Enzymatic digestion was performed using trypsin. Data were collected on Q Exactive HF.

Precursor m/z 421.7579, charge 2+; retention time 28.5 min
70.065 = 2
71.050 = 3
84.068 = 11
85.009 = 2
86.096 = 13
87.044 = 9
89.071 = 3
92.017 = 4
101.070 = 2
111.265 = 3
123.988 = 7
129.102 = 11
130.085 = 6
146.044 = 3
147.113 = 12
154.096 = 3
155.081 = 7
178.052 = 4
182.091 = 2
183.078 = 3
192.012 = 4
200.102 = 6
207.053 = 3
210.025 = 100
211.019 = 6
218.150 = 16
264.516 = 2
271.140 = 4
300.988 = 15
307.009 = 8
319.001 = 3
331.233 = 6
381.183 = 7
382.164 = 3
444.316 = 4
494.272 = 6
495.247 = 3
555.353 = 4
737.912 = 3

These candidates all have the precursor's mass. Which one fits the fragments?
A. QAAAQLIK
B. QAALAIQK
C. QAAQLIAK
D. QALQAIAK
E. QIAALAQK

C; QAAQLIAK. b and y ions that find a matching peak: 3 for A, 3 for B, 6 for C, 4 for D and 1 for E.

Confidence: 0.99
Peaks accounted for: L/I immonium at 86.096, a1 at 101.070, y1-H2O at 129.102, y1-NH3 at 130.085, y1 at 147.113, b2-H2O at 182.091, b2-NH3 at 183.078, b2 at 200.102, y2 at 218.150, b3 at 271.140, y3 at 331.233, b4-H2O at 381.183, y4 at 444.316, b5-H2O at 494.272, y5-NH3 at 555.353